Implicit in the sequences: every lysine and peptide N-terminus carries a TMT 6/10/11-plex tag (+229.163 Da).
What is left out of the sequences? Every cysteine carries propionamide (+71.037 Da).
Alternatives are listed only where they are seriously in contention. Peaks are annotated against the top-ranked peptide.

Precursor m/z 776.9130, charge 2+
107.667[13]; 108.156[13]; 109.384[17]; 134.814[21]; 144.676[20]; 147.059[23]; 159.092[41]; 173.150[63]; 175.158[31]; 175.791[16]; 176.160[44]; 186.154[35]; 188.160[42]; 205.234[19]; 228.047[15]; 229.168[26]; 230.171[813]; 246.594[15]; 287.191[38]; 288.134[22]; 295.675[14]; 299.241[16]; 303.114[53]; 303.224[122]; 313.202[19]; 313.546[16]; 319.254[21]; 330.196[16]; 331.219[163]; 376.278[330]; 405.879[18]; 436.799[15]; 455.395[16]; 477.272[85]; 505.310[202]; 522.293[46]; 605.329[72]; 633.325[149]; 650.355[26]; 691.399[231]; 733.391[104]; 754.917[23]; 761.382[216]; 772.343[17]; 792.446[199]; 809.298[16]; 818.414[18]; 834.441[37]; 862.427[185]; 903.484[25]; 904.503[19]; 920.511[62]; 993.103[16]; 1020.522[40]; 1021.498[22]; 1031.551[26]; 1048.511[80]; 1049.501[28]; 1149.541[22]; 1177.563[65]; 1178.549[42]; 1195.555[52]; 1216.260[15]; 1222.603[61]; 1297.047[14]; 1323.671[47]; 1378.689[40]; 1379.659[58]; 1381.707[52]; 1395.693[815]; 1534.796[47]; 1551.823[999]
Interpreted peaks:
- 376.278: y1+
- 691.399: y3+
- 792.446: y4+
- 920.511: y5+
- 1222.603: y7+
- 331.219: b1+
- 633.325: b3+
- 761.382: b4+
- 862.427: b5+
- 1048.511: b6+
- 1177.563: b7+
- 903.484: y5-NH3+
- 1031.551: y6-NH3+
- 303.224: a1+
- 477.272: a2+
- 605.329: a3+
- 733.391: a4+
- 834.441: a5+
- 1020.522: a6+
- 159.092: immonium W
- 230.171: tag ion
Leading candidate: TCQQTWEK [secure]
PTMs: only the fixed ones
Chemical formula: C62[13C]8H111N15[15N]2O20S
Theoretical neutral mass: 1551.8121 Da
Protein match: V-type proton ATPase subunit C 1 (Atp6v1c1, Q9Z1G3)
Protein positions: 14-21
Taxon: Mus musculus
Observed mass: 1551.811 Da
Residues the ladder does not order: C2-Q3

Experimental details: Organism(s): Mus musculus. The sample: material: brain myelin; mixed conditions: wild type and FA2H knockout at 6, 13 and 17 months. Proteins were proteolysed with trypsin. Analysis was carried out on LTQ Orbitrap Velos. Fragment peaks have been charge-reduced to 1+ wherever their charge could be determined.